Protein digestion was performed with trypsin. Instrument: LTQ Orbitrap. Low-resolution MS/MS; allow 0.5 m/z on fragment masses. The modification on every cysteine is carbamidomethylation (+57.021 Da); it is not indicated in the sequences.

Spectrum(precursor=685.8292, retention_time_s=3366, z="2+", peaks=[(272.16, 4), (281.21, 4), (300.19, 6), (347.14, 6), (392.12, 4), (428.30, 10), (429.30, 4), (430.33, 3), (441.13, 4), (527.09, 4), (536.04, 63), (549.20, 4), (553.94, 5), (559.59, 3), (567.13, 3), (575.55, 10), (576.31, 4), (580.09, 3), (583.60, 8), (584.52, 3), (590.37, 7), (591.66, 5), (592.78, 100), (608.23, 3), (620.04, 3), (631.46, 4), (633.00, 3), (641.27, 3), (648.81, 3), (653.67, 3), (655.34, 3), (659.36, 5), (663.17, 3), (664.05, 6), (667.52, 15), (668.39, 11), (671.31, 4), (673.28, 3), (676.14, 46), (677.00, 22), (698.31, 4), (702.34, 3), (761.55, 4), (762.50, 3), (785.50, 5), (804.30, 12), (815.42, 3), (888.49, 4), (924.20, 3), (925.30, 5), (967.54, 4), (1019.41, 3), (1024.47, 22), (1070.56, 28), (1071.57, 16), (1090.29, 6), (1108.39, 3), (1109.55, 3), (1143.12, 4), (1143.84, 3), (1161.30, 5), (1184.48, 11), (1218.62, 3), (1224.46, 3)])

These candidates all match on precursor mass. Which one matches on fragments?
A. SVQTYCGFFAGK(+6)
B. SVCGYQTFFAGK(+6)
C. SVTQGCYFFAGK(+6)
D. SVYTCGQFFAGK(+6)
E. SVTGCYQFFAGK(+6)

Candidate B. Matched b and y ions stand at 8 for A, 14 for B, 9 for C, 9 for D and 9 for E.

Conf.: almost certain
Peak identities:
281.21	y3
347.14	b3
428.30	y4
549.20	b5-H2O
567.13	b5
575.55	y5
592.78	y10 2+
659.36	y6-NH3
676.14	y6
804.30	y7
925.30	b8-H2O
967.54	y8
1024.47	y9
1090.29	b9
1161.30	b10
1184.48	y10
1218.62	b11